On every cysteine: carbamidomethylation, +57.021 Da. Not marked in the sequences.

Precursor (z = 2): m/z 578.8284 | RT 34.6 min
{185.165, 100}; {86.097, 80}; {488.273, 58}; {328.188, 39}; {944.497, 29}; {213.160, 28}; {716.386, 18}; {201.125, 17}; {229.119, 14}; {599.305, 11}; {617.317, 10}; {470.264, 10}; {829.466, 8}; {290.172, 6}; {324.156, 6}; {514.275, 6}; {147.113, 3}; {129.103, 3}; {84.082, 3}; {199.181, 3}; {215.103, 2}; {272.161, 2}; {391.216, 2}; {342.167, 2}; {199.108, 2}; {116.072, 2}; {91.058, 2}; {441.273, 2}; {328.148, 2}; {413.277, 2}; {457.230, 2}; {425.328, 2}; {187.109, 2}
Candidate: LVDIVEPTE[+14.0157]K 0.90
Formula: C52H89N11O18 | Error: +3.1 ppm | Bonds covered: 8 of 9 | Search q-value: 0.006 | Observed mass: 1155.642 Da | Residues whose order the peaks leave open: L1-V2
Interpreted peaks: 84.08 [Imm-K-NH3] | 86.10 [Imm-L/I] | 129.10 [y(1)-H2O] | 147.11 [y(1)] | 185.17 [a(2)] | 187.11 [VD-CO internal] | 199.11 [PT internal] | 201.13 [DI-CO internal] | 213.16 [b(2)] | 215.10 [VD internal] | 229.12 [DI internal] | 272.16 [y(2)-H2O] | 290.17 [y(2)] | 324.16 [PTE[+14.0157]-H2O internal] | 328.19 [b(3)] | 342.17 [PTE[+14.0157] internal] | 391.22 [y(3)] | 413.28 [a(4)] | 441.27 [b(4)] | 457.23 [DIVE internal] | 470.26 [y(4)-H2O] | 488.27 [y(4)] | 599.31 [y(5)-H2O] | 617.32 [y(5)] | 716.39 [y(6)] | 829.47 [y(7)] | 944.50 [y(8)]

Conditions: Peptides were generated by digestion with trypsin. Fragmentation was carried out by HCD.